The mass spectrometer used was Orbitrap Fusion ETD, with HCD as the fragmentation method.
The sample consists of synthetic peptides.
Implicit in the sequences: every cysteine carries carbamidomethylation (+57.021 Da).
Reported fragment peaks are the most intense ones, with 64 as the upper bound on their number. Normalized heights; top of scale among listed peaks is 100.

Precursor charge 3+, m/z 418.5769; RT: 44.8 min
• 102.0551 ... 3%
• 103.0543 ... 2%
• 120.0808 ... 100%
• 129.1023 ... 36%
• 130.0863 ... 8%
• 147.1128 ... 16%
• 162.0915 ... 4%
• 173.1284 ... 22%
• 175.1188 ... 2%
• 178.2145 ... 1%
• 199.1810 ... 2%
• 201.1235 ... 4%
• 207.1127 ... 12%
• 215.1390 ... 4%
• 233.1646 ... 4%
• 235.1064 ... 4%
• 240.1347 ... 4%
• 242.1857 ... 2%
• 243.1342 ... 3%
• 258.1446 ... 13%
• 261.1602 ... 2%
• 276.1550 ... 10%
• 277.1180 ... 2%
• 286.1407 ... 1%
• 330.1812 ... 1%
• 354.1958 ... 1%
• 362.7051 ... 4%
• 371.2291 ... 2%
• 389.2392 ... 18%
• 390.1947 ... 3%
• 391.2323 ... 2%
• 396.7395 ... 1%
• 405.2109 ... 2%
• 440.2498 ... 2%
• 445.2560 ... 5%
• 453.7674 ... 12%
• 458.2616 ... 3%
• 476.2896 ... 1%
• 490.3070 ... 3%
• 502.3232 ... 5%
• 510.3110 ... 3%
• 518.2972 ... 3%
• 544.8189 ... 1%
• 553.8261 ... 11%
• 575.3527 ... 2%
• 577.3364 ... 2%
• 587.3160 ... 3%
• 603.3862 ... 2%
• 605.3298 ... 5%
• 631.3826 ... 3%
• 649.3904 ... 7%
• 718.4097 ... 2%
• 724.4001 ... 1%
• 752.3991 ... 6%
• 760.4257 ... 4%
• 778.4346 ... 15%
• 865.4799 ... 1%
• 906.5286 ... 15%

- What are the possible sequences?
  1. FSIKEFILEK [99%]

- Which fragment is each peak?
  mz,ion
147.1128,y1
276.1550,y2
389.2392,y3
502.3232,y4
649.3904,y5
778.4346,y6
906.5286,y7
453.7674,y7++
510.3110,y8++
553.8261,y9++
235.1064,b2
476.2896,b4
605.3298,b5
752.3991,b6
865.4799,b7
129.1023,y1-H2O
130.0863,y1-NH3
258.1446,y2-H2O
371.2291,y3-H2O
631.3826,y5-H2O
760.4257,y6-H2O
445.2560,y7-NH3++
544.8189,y9-H2O++
330.1812,b3-H2O
587.3160,b5-H2O
207.1127,a2
577.3364,a5
724.4001,a6
173.1284,internal SI-CO
201.1235,internal SI
215.1390,internal LE-CO
233.1646,internal FI-CO
242.1857,internal IK
243.1342,internal LE
261.1602,internal FI
277.1180,internal EF
405.2109,internal KEF
458.2616,internal SIKE
518.2972,internal IKEF
102.0551,imm E
120.0808,imm F